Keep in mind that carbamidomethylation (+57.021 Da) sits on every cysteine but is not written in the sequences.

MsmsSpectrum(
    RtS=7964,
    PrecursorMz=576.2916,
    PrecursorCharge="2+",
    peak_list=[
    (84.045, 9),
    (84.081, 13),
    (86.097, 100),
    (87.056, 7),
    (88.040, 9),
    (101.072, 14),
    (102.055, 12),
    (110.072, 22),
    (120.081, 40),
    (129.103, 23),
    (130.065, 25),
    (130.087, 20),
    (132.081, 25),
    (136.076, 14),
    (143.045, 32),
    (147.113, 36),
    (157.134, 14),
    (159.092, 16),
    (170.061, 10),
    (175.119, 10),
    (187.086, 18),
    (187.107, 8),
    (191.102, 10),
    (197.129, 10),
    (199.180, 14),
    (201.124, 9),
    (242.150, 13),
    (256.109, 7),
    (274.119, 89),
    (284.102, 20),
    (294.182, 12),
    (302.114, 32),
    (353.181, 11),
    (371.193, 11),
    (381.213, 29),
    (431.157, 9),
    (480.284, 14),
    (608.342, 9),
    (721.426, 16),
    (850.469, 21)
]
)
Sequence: DWELQVSFK
Confidence: 99%
Runners-up: -
PTMs: none
Elemental formula: C54H78N12O16
Intensity explained: 72%
Backbone bonds with an ion: 7 of 8
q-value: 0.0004
Taxon: Caenorhabditis elegans
Stretches of unproven order: D1-W2
Assigned peaks:
- 84.045: Imm-E-H2O
- 84.081: Imm-K-NH3
- 86.097: Imm-L/I
- 88.040: a1
- 101.072: Imm-Q
- 102.055: Imm-E
- 120.081: Imm-F
- 129.103: y1-H2O
- 130.087: y1-NH3
- 147.113: y1
- 159.092: Imm-W
- 187.107: int. VS
- 242.150: int. LQ
- 274.119: a2
- 284.102: b2-H2O
- 294.182: y2
- 302.114: b2
- 353.181: int. ELQ-H2O
- 371.193: int. ELQ
- 381.213: y3
- 431.157: b3
- 480.284: y4
- 608.342: y5
- 721.426: y6
- 850.469: y7

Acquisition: The study covers Caenorhabditis elegans and Homo sapiens. The peptides result from digestion with trypsin. Instrument: Q Exactive HF; fragmentation: HCD.